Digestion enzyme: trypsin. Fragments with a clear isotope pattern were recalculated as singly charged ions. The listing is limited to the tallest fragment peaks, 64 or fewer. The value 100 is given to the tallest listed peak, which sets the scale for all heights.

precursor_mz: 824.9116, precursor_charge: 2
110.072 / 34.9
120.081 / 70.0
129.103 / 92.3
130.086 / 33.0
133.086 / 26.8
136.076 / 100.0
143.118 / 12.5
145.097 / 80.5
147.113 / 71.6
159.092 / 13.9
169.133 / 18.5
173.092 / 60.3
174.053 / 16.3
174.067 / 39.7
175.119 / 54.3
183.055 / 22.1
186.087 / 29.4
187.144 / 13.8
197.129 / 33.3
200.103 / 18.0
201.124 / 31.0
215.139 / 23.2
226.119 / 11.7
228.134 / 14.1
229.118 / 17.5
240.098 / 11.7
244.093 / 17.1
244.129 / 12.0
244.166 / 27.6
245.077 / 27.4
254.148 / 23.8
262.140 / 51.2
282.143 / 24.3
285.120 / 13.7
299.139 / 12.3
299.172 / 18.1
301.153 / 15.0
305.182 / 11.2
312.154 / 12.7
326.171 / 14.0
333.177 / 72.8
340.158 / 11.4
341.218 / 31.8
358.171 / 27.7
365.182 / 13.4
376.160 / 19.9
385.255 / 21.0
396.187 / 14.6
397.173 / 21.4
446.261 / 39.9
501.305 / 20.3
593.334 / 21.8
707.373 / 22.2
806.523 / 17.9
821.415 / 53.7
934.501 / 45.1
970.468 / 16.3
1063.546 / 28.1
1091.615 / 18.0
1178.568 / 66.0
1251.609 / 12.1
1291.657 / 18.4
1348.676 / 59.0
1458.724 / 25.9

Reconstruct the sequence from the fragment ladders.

Precursor m/z 824.9116 at 2+ works out to 1647.809 Da neutral mass.

Beginning at water plus a proton (19.018), read the y ions from the C-terminus:
y1 147.113: +128.095 = K
y2 262.140: +115.027 = D
y3 333.177: +71.037 = A
y4 446.261: +113.084 = L/I
y5 593.334: +147.073 = F
y6 707.373: +114.039 = N
y7 821.415: +114.042 = N
y8 934.501: +113.086 = L/I
y9 1063.546: +129.045 = E
y10 1178.568: +115.022 = possibly D
y11 1291.657: +113.089 = L/I
y12 1348.676: +57.019 = G
From the last y ion up to MH+: 300.14 = a gap that fits H + Y, or N + W (order open)

Here is the b series, read from the N-terminus and starting from a proton (1.007):
b2 173.092: +172.085 = a gap that fits A + T (order open)
b3 301.153: +128.061 = Q
b4 358.171: +57.018 = G

Result: {172.085}QGL{115.022}ELNNFLADK, incomplete where a mass is shown. Leu and Ile weigh the same, so both are written L.

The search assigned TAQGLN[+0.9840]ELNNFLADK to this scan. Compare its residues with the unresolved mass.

TA weighs 172.085, for the gap of 172.085.
N[+0.9840] weighs 115.027, for the gap of 115.022.
Calculated mass 1647.810 Da; observed 1647.809 Da.

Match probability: 0.99
Interpreted peaks: 120.08 is imm. F; 129.10 is y(1)-H2O; 130.09 is y(1)-NH3; 145.10 is a(2); 147.11 is y(1); 173.09 is b(2); 186.09 is int(QG); 200.10 is int(AQ); 201.12 is int(LN[+0.9840]-CO); 228.13 is int(LN); 229.12 is int(LN[+0.9840]); 244.13 is y(2)-H2O; 245.08 is int(N[+0.9840]E); 262.14 is y(2); 299.17 is int(QGL); 301.15 is b(3); 333.18 is y(3); 358.17 is b(4); 376.16 is int(NNF); 446.26 is y(4); 593.33 is y(5); 707.37 is y(6); 821.42 is y(7); 934.50 is y(8); 1063.55 is y(9); 1178.57 is y(10); 1291.66 is y(11); 1348.68 is y(12); 1458.72 is y(13)-H2O